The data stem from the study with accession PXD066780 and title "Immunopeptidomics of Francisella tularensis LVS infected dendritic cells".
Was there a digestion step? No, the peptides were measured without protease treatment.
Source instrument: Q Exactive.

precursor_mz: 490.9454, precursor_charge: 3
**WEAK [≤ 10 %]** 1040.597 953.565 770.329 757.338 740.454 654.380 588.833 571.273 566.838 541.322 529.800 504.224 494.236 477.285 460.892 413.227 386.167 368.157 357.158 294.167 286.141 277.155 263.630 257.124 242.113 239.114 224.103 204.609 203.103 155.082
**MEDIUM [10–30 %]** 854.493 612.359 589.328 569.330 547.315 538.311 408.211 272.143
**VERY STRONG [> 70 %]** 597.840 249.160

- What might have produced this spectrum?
  - YIGPSVNKAKRHT: 0.99

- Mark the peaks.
  y11++: 597.840
a2: 249.160
y7: 854.493
y5: 612.359
y10++: 569.330
y11-NH3++: 589.328
y9: 1040.597
y6: 740.454
int RH: 294.167
b2: 277.155
y4: 541.322
y12++: 654.380
y2-H2O: 239.114
int GPS-H2O: 224.103
y3: 413.227
y11-H2O++: 588.833
y8++: 477.285
int GP: 155.082
b10++: 529.800
int GPS: 242.113
y8: 953.565
y2: 257.124

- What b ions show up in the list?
  b2 and b10.